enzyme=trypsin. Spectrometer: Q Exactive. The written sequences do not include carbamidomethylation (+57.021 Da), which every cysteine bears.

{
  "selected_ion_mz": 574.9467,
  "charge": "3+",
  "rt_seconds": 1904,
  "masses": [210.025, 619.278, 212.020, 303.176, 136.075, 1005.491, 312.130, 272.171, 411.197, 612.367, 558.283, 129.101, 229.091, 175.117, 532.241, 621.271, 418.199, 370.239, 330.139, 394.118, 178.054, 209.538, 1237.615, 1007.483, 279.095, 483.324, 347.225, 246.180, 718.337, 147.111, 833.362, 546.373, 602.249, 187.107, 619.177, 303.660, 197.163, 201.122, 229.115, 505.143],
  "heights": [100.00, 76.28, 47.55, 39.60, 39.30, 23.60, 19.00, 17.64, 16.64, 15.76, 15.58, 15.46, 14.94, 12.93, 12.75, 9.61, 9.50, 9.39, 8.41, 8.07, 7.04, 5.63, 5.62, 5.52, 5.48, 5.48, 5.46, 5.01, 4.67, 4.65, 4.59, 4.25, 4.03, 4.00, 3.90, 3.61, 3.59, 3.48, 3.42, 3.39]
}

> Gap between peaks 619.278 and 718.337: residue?
That is a gap of 99.059, so it matches valine (V) (residue mass 99.068).

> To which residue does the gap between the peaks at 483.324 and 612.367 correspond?
That is a gap of 129.043, so it matches glutamate (E) (residue mass 129.043).

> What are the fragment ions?
| m/z | ion |
|---|---|
| 175.117 | y1 +R |
| 303.176 | y2 +Q |
| 418.199 | y3 +D |
| 532.241 | y4 +N |
| 619.278 | y5 +S |
| 718.337 | y6 +V |
| 833.362 | y7 +D |
| 370.239 | b3 +KQL |
| 483.324 | b4 +L |
| 612.367 | b5 +E |
| 1005.491 | b8 +YDD |
| 602.249 | y5-NH3 |
| 187.107 | internal VS |
| 279.095 | internal YD |
| 394.118 | internal YDD |
| 136.075 | immonium Y |

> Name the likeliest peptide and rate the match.
KQLLEYDDVSNDQR
Confidence: firm
Also possible: none close

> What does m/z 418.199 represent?
m/z 418.199 is y3: the last 3 residues (DQR), charge 1+.

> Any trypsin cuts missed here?
The missed-cleavage count is 1, with no cut after K1.